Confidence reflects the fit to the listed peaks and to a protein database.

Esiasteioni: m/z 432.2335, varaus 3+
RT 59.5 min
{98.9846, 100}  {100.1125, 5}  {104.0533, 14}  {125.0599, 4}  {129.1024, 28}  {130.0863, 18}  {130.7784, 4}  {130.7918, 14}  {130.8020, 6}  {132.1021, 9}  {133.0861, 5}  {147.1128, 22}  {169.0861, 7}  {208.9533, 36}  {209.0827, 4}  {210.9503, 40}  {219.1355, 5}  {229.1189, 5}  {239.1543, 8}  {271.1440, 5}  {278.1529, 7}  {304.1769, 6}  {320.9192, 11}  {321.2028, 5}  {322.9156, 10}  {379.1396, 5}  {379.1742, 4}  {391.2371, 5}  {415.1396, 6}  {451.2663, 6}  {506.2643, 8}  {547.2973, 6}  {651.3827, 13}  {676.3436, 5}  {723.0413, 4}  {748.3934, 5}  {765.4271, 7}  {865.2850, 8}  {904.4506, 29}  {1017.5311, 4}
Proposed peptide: RFKDELDIMK
Confidence: 99%
Lower-ranked matches: -
Theoretical neutral mass: 1293.6751 Da; Precursor error: +2.7 ppm; Explained intensity: 32%; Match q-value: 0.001; Protein match: Trafficking protein particle complex subunit 6B (TRAPPC6B, Q86SZ2); Residues: 57-66; Species: Homo sapiens
What each peak is: 104.05 Imm-M, 129.10 y1-H2O, 130.09 y1-NH3, 147.11 y1, 278.15 y2, 304.18 b2, 391.24 y3, 506.26 y4, 547.30 b4, 676.34 b5, 748.39 y6, 904.45 b7, 1017.53 b8

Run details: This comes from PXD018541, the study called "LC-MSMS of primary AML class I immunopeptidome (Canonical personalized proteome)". The sample material stems from Homo sapiens. Recorded for this sample: material: leukemic blasts; clinical group: acute myeloid leukemia; extract: MHC class I peptides. The peptides were not produced by a protease digestion step. Measured on Q Exactive HF.